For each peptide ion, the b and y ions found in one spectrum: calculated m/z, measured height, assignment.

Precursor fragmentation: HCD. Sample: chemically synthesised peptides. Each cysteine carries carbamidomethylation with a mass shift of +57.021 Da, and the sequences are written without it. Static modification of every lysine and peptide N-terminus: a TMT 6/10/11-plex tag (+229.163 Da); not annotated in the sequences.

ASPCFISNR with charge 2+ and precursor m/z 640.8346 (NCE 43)
m=175.119 h=100 (y1)
m=388.239 h=99 (b2)
m=301.207 h=93 (b1)
m=645.323 h=77 (b4)
m=792.391 h=47 (b5)
m=893.430 h=26 (y7)
m=376.194 h=23 (y3)
m=289.162 h=16 (y2)
m=980.462 h=15 (y8)
m=489.278 h=14 (y4)
m=636.346 h=13 (y5)
m=796.377 h=9 (y6)
m=905.475 h=6 (b6)
m=485.292 h=3 (b3)
m=992.507 h=2 (b7)
m=447.219 h=1 (y7 2+)

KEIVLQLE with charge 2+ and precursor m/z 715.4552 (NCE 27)
m=585.387 h=100 (b6 2+)
m=641.929 h=63 (b7 2+)
m=521.357 h=28 (b5 2+)
m=464.815 h=20 (b4 2+)
m=261.145 h=8 (y2)
m=1041.707 h=8 (b5)
m=928.623 h=7 (b4)
m=1169.766 h=4 (b6)
m=148.060 h=3 (y1)
m=389.203 h=3 (y3)
m=829.555 h=3 (b3)
m=587.428 h=2 (b1)
m=502.287 h=1 (y4)

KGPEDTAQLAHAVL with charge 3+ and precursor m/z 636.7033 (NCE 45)
m=643.361 h=100 (b8 2+)
m=493.290 h=82 (b5 2+)
m=579.332 h=62 (b7 2+)
m=543.813 h=46 (b6 2+)
m=435.776 h=13 (b4 2+)
m=699.903 h=11 (b9 2+)
m=587.428 h=7 (b1)
m=322.728 h=5 (b2 2+)
m=1157.657 h=5 (b7)
m=231.170 h=4 (y2)
m=985.572 h=4 (b5)
m=735.422 h=3 (b10 2+)
m=294.218 h=2 (b1 2+)
m=1086.620 h=2 (b6)
m=1285.715 h=2 (b8)
m=132.102 h=1 (y1)

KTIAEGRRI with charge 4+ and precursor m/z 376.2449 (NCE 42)
m=344.742 h=100 (b2 2+)
m=251.166 h=77 (y4 2+)
m=401.284 h=47 (b3 2+)
m=294.218 h=44 (b1 2+)
m=288.203 h=22 (y2)
m=351.206 h=21 (y6 2+)
m=436.802 h=17 (b4 2+)
m=501.326 h=16 (y4)
m=701.405 h=13 (y6)
m=458.272 h=8 (y8 2+)
m=405.592 h=7 (b7 3+)
m=688.476 h=6 (b2)
m=407.748 h=5 (y7 2+)
m=915.537 h=4 (y8)

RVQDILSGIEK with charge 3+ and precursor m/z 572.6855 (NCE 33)
m=364.716 h=100 (b4 2+)
m=505.318 h=57 (y2)
m=762.456 h=48 (y5)
m=477.800 h=46 (b6 2+)
m=549.827 h=31 (b8 2+)
m=675.424 h=31 (y4)
m=421.258 h=30 (b5 2+)
m=376.276 h=28 (y1)
m=521.316 h=28 (b7 2+)
m=606.369 h=18 (b9 2+)
m=988.624 h=15 (y7)
m=618.402 h=11 (y3)
m=875.540 h=11 (y6)
m=670.890 h=9 (b10 2+)
m=728.425 h=9 (b4)
m=841.509 h=9 (b5)
m=954.593 h=7 (b6)
m=1098.647 h=6 (b8)
m=381.732 h=4 (y5 2+)
m=1041.625 h=4 (b7)
m=309.705 h=3 (y3 2+)
m=307.203 h=2 (b3 2+)
m=386.271 h=2 (b1)
m=613.398 h=2 (b3)
m=193.639 h=1 (b1 2+)
m=338.216 h=1 (y4 2+)

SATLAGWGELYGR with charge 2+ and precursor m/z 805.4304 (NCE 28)
m=1102.573 h=100 (b9)
m=602.371 h=83 (b4)
m=673.408 h=81 (b5)
m=508.288 h=71 (y4)
m=1008.490 h=70 (y9)
m=937.453 h=69 (y8)
m=489.287 h=61 (b3)
m=317.202 h=54 (b1)
m=388.239 h=51 (b2)
m=1222.621 h=51 (y11)
m=1293.659 h=43 (y12)
m=175.119 h=41 (y1)
m=730.430 h=41 (b6)
m=1121.574 h=41 (y10)
m=1215.657 h=33 (b10)
m=916.509 h=28 (b7)
m=694.352 h=24 (y6)
m=232.140 h=19 (y2)
m=395.204 h=19 (y3)
m=1378.720 h=17 (b11)